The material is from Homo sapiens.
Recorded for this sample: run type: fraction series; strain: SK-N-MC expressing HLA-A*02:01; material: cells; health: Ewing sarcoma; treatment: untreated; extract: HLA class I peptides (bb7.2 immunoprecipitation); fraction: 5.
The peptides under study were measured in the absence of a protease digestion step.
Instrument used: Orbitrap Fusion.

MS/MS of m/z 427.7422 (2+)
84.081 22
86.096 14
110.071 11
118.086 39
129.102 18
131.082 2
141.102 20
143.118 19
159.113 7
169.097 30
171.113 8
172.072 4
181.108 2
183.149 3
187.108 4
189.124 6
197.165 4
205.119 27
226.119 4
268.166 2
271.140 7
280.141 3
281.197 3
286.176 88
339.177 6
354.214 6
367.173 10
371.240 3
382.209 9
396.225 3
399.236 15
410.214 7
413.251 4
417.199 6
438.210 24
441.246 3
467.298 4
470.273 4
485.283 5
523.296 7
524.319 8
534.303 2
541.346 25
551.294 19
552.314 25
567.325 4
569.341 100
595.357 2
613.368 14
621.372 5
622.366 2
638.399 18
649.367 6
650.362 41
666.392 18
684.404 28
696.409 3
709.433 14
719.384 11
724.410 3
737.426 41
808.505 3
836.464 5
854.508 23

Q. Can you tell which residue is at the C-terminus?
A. It is valine (V).

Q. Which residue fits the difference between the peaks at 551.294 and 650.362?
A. A gap of 99.068 fits valine (V), residue mass 99.068.

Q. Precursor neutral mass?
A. 853.470 Da. Working: subtract the proton mass 1.00728 from the m/z, then multiply by 2.

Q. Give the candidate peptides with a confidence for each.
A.
1) SAAHAIVSV - firm

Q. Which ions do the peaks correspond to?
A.
L/I immonium 86.096
H immonium 110.071
y1 118.086
a2 131.082
y2-H2O 187.108
y2 205.119
int. AAH 280.141
y3-H2O 286.176
a4 339.177
b4 367.173
a5 410.214
b5 438.210
a6 523.296
b6 551.294
a7 622.366
b7 650.362
y7 696.409
b8-H2O 719.384
Apparently also in the isolation window: GLKNGVPAV [z=2] - b2 171.113, y2 189.124, b4 413.251, b5 470.273, b6 569.341, b7 666.392, y7 684.404, b8 737.426